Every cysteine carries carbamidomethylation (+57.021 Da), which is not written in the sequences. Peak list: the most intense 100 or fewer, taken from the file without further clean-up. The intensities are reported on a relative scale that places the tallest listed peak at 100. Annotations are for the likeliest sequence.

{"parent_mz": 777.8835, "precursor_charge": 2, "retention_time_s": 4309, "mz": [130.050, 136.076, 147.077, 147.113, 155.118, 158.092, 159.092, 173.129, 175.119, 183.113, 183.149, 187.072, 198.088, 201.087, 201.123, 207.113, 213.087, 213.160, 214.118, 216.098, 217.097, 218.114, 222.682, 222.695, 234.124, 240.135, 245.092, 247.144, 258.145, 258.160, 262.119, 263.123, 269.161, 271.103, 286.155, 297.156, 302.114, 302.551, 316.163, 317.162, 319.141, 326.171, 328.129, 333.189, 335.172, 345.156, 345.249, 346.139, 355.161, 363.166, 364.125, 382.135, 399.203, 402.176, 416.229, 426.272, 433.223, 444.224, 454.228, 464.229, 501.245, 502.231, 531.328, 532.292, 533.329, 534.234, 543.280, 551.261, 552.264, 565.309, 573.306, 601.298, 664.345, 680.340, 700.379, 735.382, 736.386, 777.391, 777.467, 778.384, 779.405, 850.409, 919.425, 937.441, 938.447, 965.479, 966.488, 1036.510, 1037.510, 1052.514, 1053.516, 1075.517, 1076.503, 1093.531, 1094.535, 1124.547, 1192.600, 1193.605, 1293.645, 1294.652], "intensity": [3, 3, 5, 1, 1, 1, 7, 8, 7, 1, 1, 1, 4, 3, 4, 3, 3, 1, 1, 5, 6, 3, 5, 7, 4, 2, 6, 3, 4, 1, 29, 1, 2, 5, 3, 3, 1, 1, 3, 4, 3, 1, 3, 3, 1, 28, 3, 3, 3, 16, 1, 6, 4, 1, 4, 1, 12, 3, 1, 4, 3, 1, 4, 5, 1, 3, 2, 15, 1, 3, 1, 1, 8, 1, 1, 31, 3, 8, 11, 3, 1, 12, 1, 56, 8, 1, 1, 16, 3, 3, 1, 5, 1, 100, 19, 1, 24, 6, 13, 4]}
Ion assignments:
175.119	y1 +R
333.189	y3 +GT
464.229	y4 +M
551.261	y5 +S
664.345	y6 +I
735.382	y7 +A
850.409	y8 +D
937.441	y9 +S
1036.510	y10 +V
1093.531	y11 +G
1192.600	y12 +V
1293.645	y13 +T
262.119	b2 +FN
363.166	b3 +T
158.092	y1-NH3
258.160	y2-H2O
316.163	y3-NH3
534.234	y5-NH3
919.425	y9-H2O
1075.517	y11-H2O
1076.503	y11-NH3
245.092	b2-NH3
345.156	b3-H2O
346.139	b3-NH3
444.224	b4-H2O
501.245	b5-H2O
502.231	b5-NH3
601.298	b6-NH3
234.124	a2
335.172	a3
173.129	internal TV-CO
183.113	internal TV-H2O
187.072	internal DA
198.088	internal NT-H2O
201.123	internal TV
216.098	internal NT
240.135	internal TVG-H2O
258.145	internal TVG
263.123	b2 iso1
552.264	y5 iso1
736.386	y7 iso1
938.447	y9 iso1
1037.510	y10 iso1
1094.535	y11 iso1
1193.605	y12 iso1
1294.652	y13 iso1
Leading candidate: FNTVGVSDAISMGTR
Conf.: near certain
Modifications: none
Elemental formula: C65H107N19O23S
Theoretical neutral mass: 1553.7508 Da
Precursor mass error: +1.1 ppm
Matched intensity: 74%
Cleavages seen: 12 of 14
Residues whose order the peaks leave open: F1-N2, G13-T14

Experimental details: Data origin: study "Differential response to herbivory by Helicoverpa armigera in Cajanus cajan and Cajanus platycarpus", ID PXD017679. The sample material stems from Cajanus cajan. Experimental condition: material: leaf. Protease: trypsin. These spectra were measured on Q Exactive HF.